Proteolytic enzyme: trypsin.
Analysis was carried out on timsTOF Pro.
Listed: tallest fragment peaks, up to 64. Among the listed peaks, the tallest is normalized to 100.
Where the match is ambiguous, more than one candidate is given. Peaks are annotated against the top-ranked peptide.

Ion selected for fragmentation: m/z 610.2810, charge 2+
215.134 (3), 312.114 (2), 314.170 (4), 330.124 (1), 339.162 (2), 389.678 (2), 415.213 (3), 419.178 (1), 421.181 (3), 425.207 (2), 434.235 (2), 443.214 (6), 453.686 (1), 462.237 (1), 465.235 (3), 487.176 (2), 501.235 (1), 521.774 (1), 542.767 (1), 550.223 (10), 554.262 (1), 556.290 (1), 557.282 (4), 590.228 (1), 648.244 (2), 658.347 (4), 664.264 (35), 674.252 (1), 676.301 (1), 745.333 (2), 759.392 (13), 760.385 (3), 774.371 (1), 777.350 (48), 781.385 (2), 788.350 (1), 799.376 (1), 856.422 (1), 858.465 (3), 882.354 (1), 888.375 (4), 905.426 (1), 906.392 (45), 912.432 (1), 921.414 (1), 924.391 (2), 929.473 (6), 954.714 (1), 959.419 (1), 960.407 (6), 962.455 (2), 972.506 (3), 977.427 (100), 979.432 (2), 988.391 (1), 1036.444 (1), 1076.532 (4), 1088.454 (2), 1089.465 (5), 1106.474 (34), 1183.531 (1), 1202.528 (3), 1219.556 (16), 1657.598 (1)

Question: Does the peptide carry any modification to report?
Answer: None.

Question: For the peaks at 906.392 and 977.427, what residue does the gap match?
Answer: The spacing of 71.035 matches alanine (A), whose residue mass is 71.037.

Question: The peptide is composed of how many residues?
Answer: 10 residues long.

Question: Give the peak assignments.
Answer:
m/z 421.18: y(3)
m/z 550.22: y(4)
m/z 664.26: y(5)
m/z 777.35: y(6)
m/z 906.39: y(7)
m/z 977.43: y(8)
m/z 1106.47: y(9)
m/z 314.17: b(3)
m/z 443.21: b(4)
m/z 556.29: b(5)
m/z 799.38: b(7)
m/z 888.38: y(7)-H2O
m/z 959.42: y(8)-H2O
m/z 960.41: y(8)-NH3
m/z 1088.45: y(9)-H2O
m/z 425.21: b(4)-H2O
m/z 215.13: a(2)
m/z 415.21: a(4)
m/z 1219.56: p
m/z 312.11: int. EAE-H2O
m/z 330.12: int. EAE

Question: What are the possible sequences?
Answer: IEAELNEMDR (very high, 99%)

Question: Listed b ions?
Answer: b3, b4, b5 and b7.